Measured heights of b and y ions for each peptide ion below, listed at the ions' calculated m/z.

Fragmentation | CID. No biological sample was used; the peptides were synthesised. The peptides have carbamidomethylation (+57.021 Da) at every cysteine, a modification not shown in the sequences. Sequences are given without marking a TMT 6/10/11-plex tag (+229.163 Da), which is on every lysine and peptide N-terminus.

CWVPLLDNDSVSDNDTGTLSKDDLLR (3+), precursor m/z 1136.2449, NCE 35
1366.6930 : 1000 <y23^2+>
1033.0342 : 840 <y17^2+>
724.4196 : 800 <y11^2+>
675.3486 : 640 <b3>
1503.7238 : 480 <b23^2+>
1342.6663 : 460 <b9>
838.9545 : 440 <y13^2+>
1113.5964 : 320 <b7>
576.2802 : 280 <b2>
1730.8257 : 280 <b13>
1147.5691 : 250 <y19^2+>
516.3140 : 220 <y4>
1616.8079 : 220 <b25^2+>
401.2871 : 180 <y3>
1446.2103 : 180 <b22^2+>
1509.2668 : 180 <y25^2+>
1959.8956 : 160 <b15>
390.2009 : 130 <b1>
1447.8318 : 130 <y11>
885.4854 : 100 <b5>
998.5695 : 100 <b6>
1090.5476 : 100 <y18^2+>
939.9839 : 90 <y15^2+>
1075.6309 : 80 <y7>
1615.7987 : 80 <b12>
1261.6246 : 70 <y21^2+>
1528.7667 : 70 <b11>
1676.9016 : 70 <y13>
1188.7150 : 60 <y8>
1346.7841 : 50 <y10>
1416.2272 : 50 <y24^2+>
631.3409 : 40 <y5>
781.9330 : 40 <y12^2+>
896.4680 : 40 <y14^2+>
989.5181 : 40 <y16^2+>
1205.0825 : 40 <y20^2+>
1388.6968 : 40 <b21^2+>
1429.6984 : 40 <b10>
1878.9606 : 40 <y15>
538.3191 : 30 <y7^2+>
645.3849 : 30 <y9^2+>
673.8957 : 30 <y10^2+>
988.5989 : 30 <y6>
1227.6394 : 30 <b8>
1289.7626 : 30 <y9>
1318.1666 : 30 <y22^2+>
1560.2657 : 30 <b24^2+>
1562.8588 : 30 <y12>
594.8611 : 20 <y8^2+>
1791.9286 : 10 <y14>
1844.8687 : 10 <b14>

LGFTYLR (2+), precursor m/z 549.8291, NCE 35
811.4551 : 1000 <b5>
756.4039 : 700 <y6>
924.5392 : 700 <b6>
648.3918 : 450 <b4>
175.1190 : 290 <y1>
343.2543 : 270 <b1>
400.2757 : 150 <b2>
699.3824 : 120 <y5>
451.2664 : 50 <y3>
288.2030 : 40 <y2>
378.7056 : 20 <y6^2+>

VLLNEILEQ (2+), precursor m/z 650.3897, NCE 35
1153.7030 : 1000 <b8>
1024.6604 : 990 <b7>
911.5764 : 860 <b6>
389.2031 : 290 <y3>
276.1190 : 230 <y2>
798.4922 : 190 <b5>
555.4067 : 110 <b3>
502.2871 : 100 <y4>
442.3227 : 60 <b2>
669.4497 : 60 <b4>
329.2386 : 50 <b1>
631.3297 : 50 <y5>
745.3727 : 50 <y6>
971.5408 : 50 <y8>
858.4567 : 20 <y7>

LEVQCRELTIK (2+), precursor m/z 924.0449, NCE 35
688.4001 : 1000 <y9^2+>
859.4545 : 1000 <b5>
376.2757 : 733 <y1>
1471.8140 : 600 <b10>
590.4075 : 511 <y3>
472.2969 : 467 <b2>
703.4915 : 467 <y4>
1257.6823 : 422 <b8>
736.4106 : 333 <b10^2+>
832.5341 : 333 <y5>
1144.5983 : 311 <b7>
1504.8354 : 289 <y10>
489.3598 : 267 <y2>
1015.5556 : 267 <b6>
1358.7300 : 267 <b9>
699.4238 : 244 <b4>
1148.6659 : 244 <y7>
1375.7928 : 244 <y9>
1276.7245 : 222 <y8>
343.2543 : 200 <b1>
571.3653 : 178 <b3>
988.6353 : 156 <y6>
752.9214 : 89 <y10^2+>
638.8658 : 67 <y8^2+>
572.8027 : 44 <b7^2+>
679.8686 : 44 <b9^2+>
494.8213 : 22 <y6^2+>

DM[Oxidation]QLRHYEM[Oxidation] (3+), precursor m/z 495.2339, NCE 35
659.8242 : 1000 <b8^2+>
595.2181 : 306 <y4>
166.0532 : 111 <y1>
345.1971 : 111 <b1>
445.2418 : 111 <b5^2+>
513.7712 : 111 <b6^2+>
570.2523 : 111 <y8^2+>
458.1591 : 56 <y3>

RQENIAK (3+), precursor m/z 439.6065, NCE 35
447.3128 : 1000 <y2>
376.2757 : 750 <y1>
379.2113 : 605 <b4^2+>
322.1899 : 460 <b3^2+>
674.4398 : 290 <y4>
386.2713 : 250 <b1>
560.3969 : 250 <y3>
471.2719 : 184 <b6^2+>
257.6686 : 158 <b2^2+>
402.2448 : 118 <y5^2+>
224.1601 : 105 <y2^2+>
466.2741 : 92 <y6^2+>
337.7236 : 53 <y4^2+>
643.3725 : 53 <b3>
941.5366 : 53 <b6>
757.4154 : 39 <b4>
803.4824 : 39 <y5>
193.6393 : 26 <b1^2+>
280.7021 : 26 <y3^2+>
435.7534 : 26 <b5^2+>
188.6415 : 13 <y1^2+>
514.3299 : 13 <b2>
931.5410 : 13 <y6>

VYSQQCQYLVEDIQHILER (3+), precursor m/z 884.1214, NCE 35
795.4471 : 1000 <y6>
667.3886 : 815 <y5>
1152.6007 : 667 <y9>
835.4511 : 593 <b5>
1117.5593 : 481 <b16^2+>
1251.6692 : 481 <y10>
828.4412 : 444 <y13^2+>
1238.6227 : 444 <b18^2+>
707.3926 : 407 <b4>
626.3383 : 389 <y10^2+>
1023.5582 : 370 <y8>
1123.5404 : 370 <b7>
908.5312 : 333 <y7>
530.3297 : 296 <y4>
417.2456 : 278 <y3>
1286.6036 : 259 <b8>
1161.5627 : 241 <y18^2+>
1364.7533 : 241 <y11>
492.3019 : 222 <b2>
764.4119 : 222 <y12^2+>
579.3340 : 185 <b3>
329.2386 : 148 <b1>
454.7693 : 148 <y7^2+>
576.8040 : 148 <y9^2+>
995.4818 : 148 <b6>
1080.0311 : 148 <y17^2+>
682.8802 : 130 <y11^2+>
1399.6877 : 130 <b9>
512.2827 : 111 <y8^2+>
1061.0172 : 111 <b15^2+>
1527.8165 : 93 <y12>
972.4858 : 74 <y15^2+>
1036.5151 : 74 <y16^2+>
1498.7562 : 74 <b10>
304.1616 : 37 <y2>
1627.7987 : 37 <b11>
1742.8257 : 37 <b12>
334.1979 : 19 <y5^2+>
398.2272 : 19 <y6^2+>